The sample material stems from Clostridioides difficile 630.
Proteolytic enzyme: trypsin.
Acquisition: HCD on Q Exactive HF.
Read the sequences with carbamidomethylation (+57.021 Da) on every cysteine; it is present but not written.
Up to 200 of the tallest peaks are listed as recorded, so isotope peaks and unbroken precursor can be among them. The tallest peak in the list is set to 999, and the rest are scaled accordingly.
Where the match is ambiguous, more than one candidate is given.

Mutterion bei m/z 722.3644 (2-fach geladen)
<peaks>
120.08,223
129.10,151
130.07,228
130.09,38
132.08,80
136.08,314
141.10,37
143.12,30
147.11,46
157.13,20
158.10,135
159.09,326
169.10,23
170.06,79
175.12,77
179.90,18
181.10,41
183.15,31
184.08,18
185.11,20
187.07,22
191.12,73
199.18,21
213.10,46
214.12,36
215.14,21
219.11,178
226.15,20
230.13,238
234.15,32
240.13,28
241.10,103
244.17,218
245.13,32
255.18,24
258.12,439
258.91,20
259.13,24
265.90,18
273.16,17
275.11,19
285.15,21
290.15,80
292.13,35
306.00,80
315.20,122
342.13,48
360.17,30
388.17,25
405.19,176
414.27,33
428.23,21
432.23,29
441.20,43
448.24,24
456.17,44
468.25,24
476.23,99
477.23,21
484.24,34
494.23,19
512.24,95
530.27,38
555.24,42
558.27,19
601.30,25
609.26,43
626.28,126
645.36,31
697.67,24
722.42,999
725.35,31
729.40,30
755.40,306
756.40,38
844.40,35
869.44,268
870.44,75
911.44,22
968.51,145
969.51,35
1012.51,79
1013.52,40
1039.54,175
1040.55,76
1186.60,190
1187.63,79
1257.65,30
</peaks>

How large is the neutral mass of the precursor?
1442.714 Da, the result of (m/z minus 1.00728) times 2.

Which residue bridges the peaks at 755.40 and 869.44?
Between the peaks lies a gap of 114.04, matching asparagine (N), for which the residue mass is 114.04.

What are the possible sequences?
WAFAVNPDEVAPK
How sure: secure, 99%

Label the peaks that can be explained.
y1+: 147.11
y2+: 244.17
y3+: 315.20
y4+: 414.27
y7+: 755.40
y8+: 869.44
y9+: 968.51
y10+: 1039.54
y11+: 1186.60
y12+: 1257.65
b2+: 258.12
b3+: 405.19
b4+: 476.23
y1-H2O+: 129.10
y1-NH3+: 130.09
y2-H2O+: 226.15
a2+: 230.13
int(AP-CO): 141.10
int(AP): 169.10
int(AF-CO): 191.12
int(VN): 214.12
int(AF): 219.11
int(AFA): 290.15
int(PDE): 342.13
int(FAVN): 432.23
int(PDEV): 441.20
int(NPDE): 456.17
int(PDEVA): 512.24
imm(F): 120.08
imm(W): 159.09
b2+ 13C: 259.13
b4+ 13C: 477.23
y7+ 13C: 756.40
y8+ 13C: 870.44
y9+ 13C: 969.51
y10+ 13C: 1040.55

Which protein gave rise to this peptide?
Pyruvate:ferredoxin oxidoreductase (pfo, Q183B6), residues 778 to 790.